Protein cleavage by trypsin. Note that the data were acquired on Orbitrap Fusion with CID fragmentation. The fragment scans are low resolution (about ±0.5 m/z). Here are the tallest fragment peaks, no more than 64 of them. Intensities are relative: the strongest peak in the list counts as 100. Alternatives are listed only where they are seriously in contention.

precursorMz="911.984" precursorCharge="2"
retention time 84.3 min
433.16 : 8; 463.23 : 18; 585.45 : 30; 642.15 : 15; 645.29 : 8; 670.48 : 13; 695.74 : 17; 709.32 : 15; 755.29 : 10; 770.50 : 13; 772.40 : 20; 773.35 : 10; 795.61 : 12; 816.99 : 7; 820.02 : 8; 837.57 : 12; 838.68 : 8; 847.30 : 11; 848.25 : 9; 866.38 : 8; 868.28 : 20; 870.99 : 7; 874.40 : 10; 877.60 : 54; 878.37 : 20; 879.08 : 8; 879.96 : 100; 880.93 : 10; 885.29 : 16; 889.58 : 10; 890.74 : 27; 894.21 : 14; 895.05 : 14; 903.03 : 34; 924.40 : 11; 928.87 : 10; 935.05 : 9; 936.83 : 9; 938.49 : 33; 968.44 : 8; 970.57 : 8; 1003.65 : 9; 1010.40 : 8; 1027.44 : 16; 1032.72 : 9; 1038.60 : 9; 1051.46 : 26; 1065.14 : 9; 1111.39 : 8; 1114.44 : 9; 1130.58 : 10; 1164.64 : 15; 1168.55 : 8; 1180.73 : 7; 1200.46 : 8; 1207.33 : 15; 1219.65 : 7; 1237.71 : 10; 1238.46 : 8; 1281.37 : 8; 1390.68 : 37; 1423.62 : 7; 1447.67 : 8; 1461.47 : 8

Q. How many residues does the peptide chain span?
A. 15 amino acid residues.

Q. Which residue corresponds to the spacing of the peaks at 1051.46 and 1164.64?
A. Taking the difference yields 113.18, in agreement with leucine or isoleucine (L/I), residue mass 113.08.

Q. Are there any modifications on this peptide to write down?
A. Yes. Modification list: oxidation on M12 and a TMT 6/10/11-plex tag on K15.

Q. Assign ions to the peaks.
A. 463.23 y2+ +SK[TMT6plex], 709.32 y4+ +M[Oxidation]V, 938.49 y6+ +TQ, 1051.46 y7+ +L, 1164.64 y8+ +L, 1390.68 y10+ +PE, 695.74 y10++, 433.16 b5+, 885.29 b9+, 1114.44 b11+ +TQ, 1447.67 b14+ +M[Oxidation]VS, 642.15 b7-NH3+, 755.29 b8-NH3+, 868.28 b9-NH3+, 968.44 b10-H2O+, 772.40 b8+ or y12-H2O++, 903.03 precursor-H2O++

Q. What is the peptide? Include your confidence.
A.
1) FGGGNPELLTQM[Oxidation]VSK[TMT6plex] (0.99)

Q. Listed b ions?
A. b5, b9, b11 and b14.

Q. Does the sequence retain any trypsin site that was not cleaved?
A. Zero missed sites.

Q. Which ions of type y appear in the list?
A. y2, y4, y6, y7, y8 and y10.